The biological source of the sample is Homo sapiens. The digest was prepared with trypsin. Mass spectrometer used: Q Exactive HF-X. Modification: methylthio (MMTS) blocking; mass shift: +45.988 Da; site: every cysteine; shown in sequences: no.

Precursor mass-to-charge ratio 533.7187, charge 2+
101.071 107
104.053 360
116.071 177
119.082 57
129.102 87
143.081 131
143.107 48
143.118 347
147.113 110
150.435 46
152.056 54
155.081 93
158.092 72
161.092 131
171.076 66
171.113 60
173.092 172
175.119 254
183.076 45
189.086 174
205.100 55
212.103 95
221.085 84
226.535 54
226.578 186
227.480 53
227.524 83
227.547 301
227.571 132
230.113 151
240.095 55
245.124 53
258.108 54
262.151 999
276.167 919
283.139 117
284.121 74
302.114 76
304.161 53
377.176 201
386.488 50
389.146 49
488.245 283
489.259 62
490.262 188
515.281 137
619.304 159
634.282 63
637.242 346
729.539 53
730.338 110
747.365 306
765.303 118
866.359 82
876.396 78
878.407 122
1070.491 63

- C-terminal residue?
  Arginine (R).

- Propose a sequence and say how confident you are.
  EATQCPDTR
Conf.: almost certain

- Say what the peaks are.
  101.071 [imm. Q], 158.092 [y1-NH3], 173.092 [a2], 175.119 [y1], 183.076 [b2-H2O], 276.167 [y2], 284.121 [b3-H2O], 488.245 [y4], 637.242 [y5], 765.303 [y6], 866.359 [y7]

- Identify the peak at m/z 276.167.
  The m/z 276.167 peak is y2, meaning the last 2 residues (TR), charge 1+.